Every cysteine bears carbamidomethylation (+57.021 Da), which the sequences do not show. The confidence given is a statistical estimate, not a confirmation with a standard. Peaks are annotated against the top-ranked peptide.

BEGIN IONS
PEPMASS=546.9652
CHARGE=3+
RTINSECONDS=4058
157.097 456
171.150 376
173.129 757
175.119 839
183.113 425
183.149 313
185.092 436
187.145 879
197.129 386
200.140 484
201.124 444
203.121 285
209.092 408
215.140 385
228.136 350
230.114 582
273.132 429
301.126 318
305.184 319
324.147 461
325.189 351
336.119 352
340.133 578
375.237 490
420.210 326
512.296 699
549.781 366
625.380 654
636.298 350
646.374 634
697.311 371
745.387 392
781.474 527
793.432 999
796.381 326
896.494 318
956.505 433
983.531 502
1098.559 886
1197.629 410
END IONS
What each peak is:
y1: 175.119
a2: 187.145
b2-H2O: 197.129
b2: 215.140
b3-H2O: 325.189
y3: 375.237
y4: 512.296
y10^2: 549.781
y5: 625.380
y7: 781.474
y8: 896.494
y9: 983.531
y10: 1098.559
y11: 1197.629
Likeliest peptide: ITQVVDSDGVIHSIR
Reliability: near certain, 99%
Formula: C70H119N21O24 | Precursor mass error: +0.1 ppm | Order not shown by the fragments: I1-T2, Q3-V4, G9-V10, S13-I14

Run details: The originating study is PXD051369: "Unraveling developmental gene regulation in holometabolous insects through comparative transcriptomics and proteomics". The sample under study is from Bombyx mori. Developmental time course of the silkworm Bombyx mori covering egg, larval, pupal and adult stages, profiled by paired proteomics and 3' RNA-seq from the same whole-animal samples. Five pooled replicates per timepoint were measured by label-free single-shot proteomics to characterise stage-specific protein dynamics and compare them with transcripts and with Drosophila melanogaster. Recorded for this sample: material: whole animal; time: pupa, day 3 post-pupation; stage: pupa. Cleavage enzyme: trypsin. Note that the data were acquired on Orbitrap Exploris 480 with HCD fragmentation.